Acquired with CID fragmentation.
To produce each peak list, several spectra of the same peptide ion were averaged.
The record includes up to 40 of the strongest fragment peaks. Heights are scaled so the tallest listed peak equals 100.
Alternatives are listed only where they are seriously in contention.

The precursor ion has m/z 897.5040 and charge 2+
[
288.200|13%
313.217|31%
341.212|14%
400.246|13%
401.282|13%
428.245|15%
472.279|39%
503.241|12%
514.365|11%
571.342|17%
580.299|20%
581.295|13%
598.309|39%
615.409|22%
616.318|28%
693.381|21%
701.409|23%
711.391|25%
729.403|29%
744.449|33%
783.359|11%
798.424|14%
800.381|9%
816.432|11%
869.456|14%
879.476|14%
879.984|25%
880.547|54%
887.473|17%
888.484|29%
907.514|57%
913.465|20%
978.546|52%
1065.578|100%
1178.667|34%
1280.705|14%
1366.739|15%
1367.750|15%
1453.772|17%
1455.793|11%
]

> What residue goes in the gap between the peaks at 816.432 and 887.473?
The step is 71.041; alanine (A) has residue mass 71.037 and matches it.

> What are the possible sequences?
LGGISSTLSAYETLLLR
Match probability: 99%

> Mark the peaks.
y2+ (288.200), a4+ (313.217), b4+ (341.212), a5+ (400.246), y3+ (401.282), b5+ (428.245), y4+ (514.365), b7-H2O+ (598.309), y5+ (615.409), b7+ (616.318), a8+ (701.409), b8-H2O+ (711.391), b8+ (729.403), y6+ (744.449), b9-H2O+ (798.424), b9+ (816.432), b10-H2O+ (869.456), b10+ (887.473), precursor-H2O++ (888.484), y7+ (907.514), y8+ (978.546), y9+ (1065.578), y10+ (1178.667), y12+ (1366.739), y12+ M+1 (1367.750), y13+ (1453.772)

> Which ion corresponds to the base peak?
The peak at m/z 1065.578 belongs to y9+, i.e. the last 9 residues (SAYETLLLR), charge 1+.

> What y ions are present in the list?
y2, y3, y4, y5, y6, y7, y8, y9, y10, y12 and y13.